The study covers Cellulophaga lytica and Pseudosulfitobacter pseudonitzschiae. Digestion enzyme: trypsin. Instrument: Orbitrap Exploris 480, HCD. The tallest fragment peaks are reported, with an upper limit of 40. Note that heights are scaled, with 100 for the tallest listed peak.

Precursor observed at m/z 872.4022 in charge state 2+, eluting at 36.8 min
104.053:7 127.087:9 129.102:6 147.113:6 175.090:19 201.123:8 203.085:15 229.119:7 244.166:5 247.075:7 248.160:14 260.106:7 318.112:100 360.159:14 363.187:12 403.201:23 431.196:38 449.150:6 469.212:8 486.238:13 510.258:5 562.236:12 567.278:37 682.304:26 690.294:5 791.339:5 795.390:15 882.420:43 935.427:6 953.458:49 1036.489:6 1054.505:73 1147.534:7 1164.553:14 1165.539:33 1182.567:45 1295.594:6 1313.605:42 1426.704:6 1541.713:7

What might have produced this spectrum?
AMDLMQTASLN(deam)GFDTK
Conf.: confident
Other candidates: none close

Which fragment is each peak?
104.053: M immonium
129.102: y1-H2O
147.113: y1
175.090: a2
201.123: int. SL
203.085: b2
229.119: int. DL
247.075: int. MD
248.160: y2
260.106: int. MQ
318.112: b3
360.159: int. MDL
363.187: y3
403.201: a4
431.196: b4
510.258: y4
562.236: b5
567.278: y5
682.304: y6
690.294: b6
791.339: b7
795.390: y7
882.420: y8
953.458: y9
1036.489: y10-H2O
1054.505: y10
1164.553: y11-H2O
1165.539: y11-NH3
1182.567: y11
1295.594: y12-H2O
1313.605: y12
1541.713: y14

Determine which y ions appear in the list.
y1, y2, y3, y4, y5, y6, y7, y8, y9, y10, y11, y12 and y14.